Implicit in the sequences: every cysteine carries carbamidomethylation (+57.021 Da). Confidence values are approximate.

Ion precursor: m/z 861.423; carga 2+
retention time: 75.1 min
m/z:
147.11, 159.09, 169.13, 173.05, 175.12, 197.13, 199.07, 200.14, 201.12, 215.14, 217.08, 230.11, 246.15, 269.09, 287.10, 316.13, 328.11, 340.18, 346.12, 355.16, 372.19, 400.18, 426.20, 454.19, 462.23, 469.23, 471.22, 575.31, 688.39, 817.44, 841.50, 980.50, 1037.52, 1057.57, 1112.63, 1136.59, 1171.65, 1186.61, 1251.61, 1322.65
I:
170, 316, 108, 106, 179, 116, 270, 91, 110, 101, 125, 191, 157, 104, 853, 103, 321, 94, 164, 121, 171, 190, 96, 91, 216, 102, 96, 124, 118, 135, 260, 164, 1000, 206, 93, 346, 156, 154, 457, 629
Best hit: DGNIADVGYELISEAR
Probability correct: 0.99
Backbone bonds with an ion: 13 of 15; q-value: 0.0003; Neutral mass: 1720.831 Da; Order not fixed by the main ion series: D1-G2, S13-E14
Interpreted peaks: {"173.05": "b2", "175.12": "y1", "199.07": "internal SE-H2O", "201.12": "internal IS", "217.08": "internal SE", "246.15": "y2", "269.09": "b3-H2O", "287.10": "b3", "372.19": "a4", "400.18": "b4", "454.19": "b5-NH3", "462.23": "y4", "471.22": "b5", "575.31": "y5", "688.39": "y6", "817.44": "y7", "980.50": "y8", "1037.52": "y9", "1136.59": "y10", "1251.61": "y11", "1322.65": "y12"}

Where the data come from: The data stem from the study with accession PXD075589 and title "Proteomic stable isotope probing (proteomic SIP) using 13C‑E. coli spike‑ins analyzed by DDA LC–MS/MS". Recorded for this sample: organism: mouse gut microbiome with Escherichia coli spike-in; material: feces peptides spiked with E. coli peptides; treatment: 13C-labeled E. coli peptide spike-in; dose: 50 atom% 13C. enzyme=trypsin. Instrument: Orbitrap Fusion; fragmentation: HCD.